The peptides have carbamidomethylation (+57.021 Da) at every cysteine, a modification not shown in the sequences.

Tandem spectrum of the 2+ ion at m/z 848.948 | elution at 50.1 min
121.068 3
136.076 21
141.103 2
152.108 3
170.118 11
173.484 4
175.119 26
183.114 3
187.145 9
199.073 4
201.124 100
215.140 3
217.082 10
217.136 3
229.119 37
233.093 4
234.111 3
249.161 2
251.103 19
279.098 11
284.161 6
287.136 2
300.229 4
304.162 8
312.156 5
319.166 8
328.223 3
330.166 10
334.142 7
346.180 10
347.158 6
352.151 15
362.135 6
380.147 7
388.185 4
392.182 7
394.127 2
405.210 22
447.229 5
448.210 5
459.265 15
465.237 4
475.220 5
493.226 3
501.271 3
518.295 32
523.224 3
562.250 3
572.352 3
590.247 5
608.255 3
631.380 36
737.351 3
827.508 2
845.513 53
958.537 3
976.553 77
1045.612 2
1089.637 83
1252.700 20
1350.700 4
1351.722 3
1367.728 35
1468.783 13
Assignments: Y immonium (136.076), y1 (175.119), internal LT-28 (187.145), internal TD-18 (199.073), a2 (201.124), internal LT (215.140), internal TD (217.082), b2 (229.119), internal DY-28 (251.103), internal DY (279.098), y2-17 (287.136), internal K[hydroxyisobutyryl]I-28 (300.229), y2 (304.162), b3-18 (312.156), internal K[hydroxyisobutyryl]I (328.223), b3 (330.166), internal MK[hydroxyisobutyryl] (346.180), internal TDY-18 (362.135), internal TDY (380.147), y3-17 (388.185), internal DYL (392.182), y3 (405.210), internal LMK[hydroxyisobutyryl] (459.265), y4-17 (501.271), y4 (518.295), internal DYLM (523.224), internal LMK[hydroxyisobutyryl]I (572.352), b5-18 (590.247), b5 (608.255), y5 (631.380), y6-18 (827.508), y6 (845.513), y7-18 (958.537), y7 (976.553), y8 (1089.637), y9 (1252.700), y10-17 (1350.700), y10 (1367.728), y11 (1468.783)
Shortlist:
#1 DLTDYLMK[hydroxyisobutyryl]ILTER, 90%
Modifications: hydroxyisobutyrylation on K8; Elemental formula: C75H125N17O25S; Calculated mass: 1695.8753 Da; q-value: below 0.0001; Stretches of unproven order: D1-L2

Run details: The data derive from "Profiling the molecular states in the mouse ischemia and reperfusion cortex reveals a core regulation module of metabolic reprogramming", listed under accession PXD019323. Organism(s): Mus musculus. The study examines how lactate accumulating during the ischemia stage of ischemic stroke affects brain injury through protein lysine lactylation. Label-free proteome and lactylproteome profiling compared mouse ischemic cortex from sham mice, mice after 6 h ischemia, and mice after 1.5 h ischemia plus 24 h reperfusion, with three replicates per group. The enzyme used for digestion was trypsin. Recorded with HCD fragmentation (instrument: Q Exactive Plus).